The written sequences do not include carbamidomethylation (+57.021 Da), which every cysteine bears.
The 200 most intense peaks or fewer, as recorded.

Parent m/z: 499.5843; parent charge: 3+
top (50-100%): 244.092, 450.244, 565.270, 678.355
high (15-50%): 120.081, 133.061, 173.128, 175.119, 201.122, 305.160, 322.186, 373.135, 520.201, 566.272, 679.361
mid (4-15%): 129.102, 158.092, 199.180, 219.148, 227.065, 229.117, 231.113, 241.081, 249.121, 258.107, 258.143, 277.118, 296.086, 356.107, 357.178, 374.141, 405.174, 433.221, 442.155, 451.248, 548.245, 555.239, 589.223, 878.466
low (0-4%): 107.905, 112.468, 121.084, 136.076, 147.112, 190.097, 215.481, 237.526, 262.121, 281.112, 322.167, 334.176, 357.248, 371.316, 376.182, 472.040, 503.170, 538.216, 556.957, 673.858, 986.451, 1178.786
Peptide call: DQEFVSIIDQFR [firm]
PTMs: none
Theoretical neutral mass: 1495.7307 Da
Precursor error: +0.2 ppm
Protein match: Uncharacterized protein (PTTT1_LOCUS6283, A0A8J9X0Y9)
Protein's organism: Phaeodactylum tricornutum
Ion assignments:
565.270 y4
678.355 y5
450.244 y3
244.092 b2
373.135 b3
120.081 imm. F
175.119 y1
173.128 SI-CO internal
679.361 y5 iso1
305.160 y2-NH3
322.186 y2
520.201 b4
566.272 y4 iso1
201.122 SI internal
451.248 y3 iso1
227.065 b2-NH3
158.092 y1-NH3
277.118 EF internal
258.107 QE internal
878.466 y7
356.107 b3-NH3
249.121 EF-CO internal
548.245 y4-NH3
433.221 y3-NH3
357.178 IDQ internal
405.174 QEF internal
374.141 b3 iso1
229.117 ID internal
121.084 imm. F iso1
334.176 FVS internal
503.170 b4-NH3

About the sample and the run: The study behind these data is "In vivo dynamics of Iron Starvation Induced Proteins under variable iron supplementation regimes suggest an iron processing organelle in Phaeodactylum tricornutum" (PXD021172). Taxonomy: Phaeodactylum tricornutum. Conditions of this sample: material: cells. enzyme=trypsin. Which instrument? Q Exactive Plus.